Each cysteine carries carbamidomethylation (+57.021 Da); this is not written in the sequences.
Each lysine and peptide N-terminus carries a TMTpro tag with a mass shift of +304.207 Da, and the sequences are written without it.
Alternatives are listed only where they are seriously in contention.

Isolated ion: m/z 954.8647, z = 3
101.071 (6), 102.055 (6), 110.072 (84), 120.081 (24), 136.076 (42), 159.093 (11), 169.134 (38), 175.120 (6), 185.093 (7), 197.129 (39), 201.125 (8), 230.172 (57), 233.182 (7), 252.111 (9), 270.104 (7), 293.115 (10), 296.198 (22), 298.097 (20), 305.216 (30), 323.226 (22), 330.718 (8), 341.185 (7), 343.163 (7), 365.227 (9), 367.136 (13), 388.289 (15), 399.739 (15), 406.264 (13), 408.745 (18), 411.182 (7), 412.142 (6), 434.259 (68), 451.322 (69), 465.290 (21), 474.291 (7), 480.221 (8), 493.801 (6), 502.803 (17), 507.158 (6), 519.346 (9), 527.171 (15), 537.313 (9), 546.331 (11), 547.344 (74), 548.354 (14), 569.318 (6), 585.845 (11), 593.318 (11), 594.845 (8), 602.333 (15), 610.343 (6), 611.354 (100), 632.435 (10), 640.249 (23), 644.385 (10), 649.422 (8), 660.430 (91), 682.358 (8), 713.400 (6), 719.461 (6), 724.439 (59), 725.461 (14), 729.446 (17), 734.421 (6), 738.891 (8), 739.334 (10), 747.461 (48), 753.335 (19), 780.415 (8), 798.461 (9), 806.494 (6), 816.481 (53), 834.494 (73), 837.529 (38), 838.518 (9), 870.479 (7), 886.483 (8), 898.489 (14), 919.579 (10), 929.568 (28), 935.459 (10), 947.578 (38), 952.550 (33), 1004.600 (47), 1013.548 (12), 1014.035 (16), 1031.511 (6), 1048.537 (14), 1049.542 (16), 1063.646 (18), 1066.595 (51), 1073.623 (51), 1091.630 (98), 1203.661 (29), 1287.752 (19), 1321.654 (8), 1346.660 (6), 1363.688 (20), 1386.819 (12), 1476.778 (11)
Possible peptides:
- ELLSSLGSPVVLCHNDLLCK (99%)
Modified residues: only the fixed ones; Calculated mass: 2861.5640 Da; Precursor error: +2.9 ppm; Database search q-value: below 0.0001; Measured neutral mass: 2861.572 Da
Matched peaks: imm(E) (102.055) | imm(H) (110.072) | int. PV-CO (169.134) | int. SP (185.093) | int. PV (197.129) | int. LS (201.125) | int. HN (252.111) | int. CH-CO (270.104) | int. PVV (296.198) | int. CH (298.097) | intact tag (305.216) | int. GSPV (341.185) | int. NDL (343.163) | int. HND (367.136) | a1 (406.264) | int. LCH (411.182) | int. CHN (412.142) | b1 (434.259) | y1 (451.322) | int. HNDL (480.221) | a2 (519.346) | int. CHND (527.171) | b2 (547.344) | int. PVVLC (569.318) | y7^2 (602.333) | y2 (611.354) | a3 (632.435) | b3 (660.430) | a4 (719.461) | y3 (724.439) | b4-H2O (729.446) | y9^2 (738.891) | b4 (747.461) | a5 (806.494) | b5-H2O (816.481) | b5 (834.494) | y4 (837.529) | y12^2 (886.483) | a6 (919.579) | b6-H2O (929.568) | b6 (947.578) | y5 (952.550) | b7 (1004.600) | b16^2 (1013.548) | y6 (1066.595) | b8-H2O (1073.623) | b8 (1091.630) | y7 (1203.661) | b10 (1287.752) | y8-NH3 (1346.660) | y8 (1363.688) | b11 (1386.819) | y9 (1476.778)

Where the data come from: The origin of the sample is Mus musculus. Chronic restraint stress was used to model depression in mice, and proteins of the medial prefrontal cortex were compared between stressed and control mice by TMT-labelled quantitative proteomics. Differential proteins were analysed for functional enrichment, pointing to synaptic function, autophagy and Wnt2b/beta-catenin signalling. Conditions of this sample: material: medial prefrontal cortex. Digested with trypsin. Analysis was carried out on Orbitrap Fusion Lumos.